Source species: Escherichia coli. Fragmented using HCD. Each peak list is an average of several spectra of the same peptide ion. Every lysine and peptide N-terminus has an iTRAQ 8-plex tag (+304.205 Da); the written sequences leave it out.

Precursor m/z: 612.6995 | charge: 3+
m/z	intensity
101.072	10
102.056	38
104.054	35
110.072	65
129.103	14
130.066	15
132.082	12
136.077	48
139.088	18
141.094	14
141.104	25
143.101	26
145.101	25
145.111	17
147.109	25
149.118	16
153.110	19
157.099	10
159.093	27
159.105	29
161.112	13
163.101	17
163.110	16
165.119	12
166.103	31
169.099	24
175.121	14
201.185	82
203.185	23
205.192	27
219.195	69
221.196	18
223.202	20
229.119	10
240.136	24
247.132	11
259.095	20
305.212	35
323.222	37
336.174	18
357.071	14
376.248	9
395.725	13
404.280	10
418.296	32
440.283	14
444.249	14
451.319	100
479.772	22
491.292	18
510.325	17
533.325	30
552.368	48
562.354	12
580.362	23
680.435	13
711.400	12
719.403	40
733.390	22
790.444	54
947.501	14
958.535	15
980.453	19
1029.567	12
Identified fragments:
y(1)+ +K 451.319
y(2)+ +T 552.368
b(1)+ +W 491.292
b(3)+ +LD 719.403
b(4)+ +A 790.444
b(6)+ +PA 958.535
b(7)+ +A 1029.567
int(APA) 240.136
imm W 159.093
tag ion 305.212
Interpretation: WLDAPAAAALTK 99%
Modifications: only the fixed ones | Elemental formula: C71[13C]14H138N20[15N]2O22 | Calculated mass: 1835.0766 Da | Backbone bonds with an ion: 7 of 11 | From protein: Dihydroneopterin triphosphate diphosphatase (nudB, P0AFC0) | Position in protein: 123-134 | Species: Escherichia coli | Order taken from the database: L2-D3, P5-A6, A8-L10